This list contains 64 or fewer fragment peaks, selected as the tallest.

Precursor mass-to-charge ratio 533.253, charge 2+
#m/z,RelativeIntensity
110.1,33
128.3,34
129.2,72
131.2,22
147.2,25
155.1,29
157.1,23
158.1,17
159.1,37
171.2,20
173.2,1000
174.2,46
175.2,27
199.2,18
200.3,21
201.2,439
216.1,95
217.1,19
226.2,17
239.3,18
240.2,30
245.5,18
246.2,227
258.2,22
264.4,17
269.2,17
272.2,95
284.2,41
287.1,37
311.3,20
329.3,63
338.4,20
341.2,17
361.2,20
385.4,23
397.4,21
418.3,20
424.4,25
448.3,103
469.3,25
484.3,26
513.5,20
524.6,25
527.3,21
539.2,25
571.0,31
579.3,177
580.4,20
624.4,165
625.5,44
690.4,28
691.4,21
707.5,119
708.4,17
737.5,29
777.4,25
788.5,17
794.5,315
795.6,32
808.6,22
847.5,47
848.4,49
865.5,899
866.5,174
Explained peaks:
- 175.2: y1
- 246.2: y2
- 361.2: y3
- 448.3: y4
- 579.3: y5
- 707.5: y6
- 794.5: y7
- 865.5: y8
- 201.2: b2
- 272.2: b3
- 157.1: y1-H2O
- 690.4: y6-NH3
- 777.4: y7-NH3
- 847.5: y8-H2O
- 848.4: y8-NH3
- 341.2: b4-H2O
- 469.3: b5-H2O
- 173.2: a2
- 580.4: y5 iso1
- 708.4: y6 iso1
- 795.6: y7 iso1
- 866.5: y8 iso1
Candidate sequences:
* TVASQMSDAR	0.99
Modifications: none; Formula: C41H72N14O17S; Explained intensity: 74%; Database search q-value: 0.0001; From protein: DNA topoisomerase 1 (topA, Q9RUL0)

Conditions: Source species: Deinococcus radiodurans R1 = ATCC 13939 = DSM 20539. Enzyme: trypsin. Frag. method: HCD. Fragment m/z values are accurate only to about 0.5.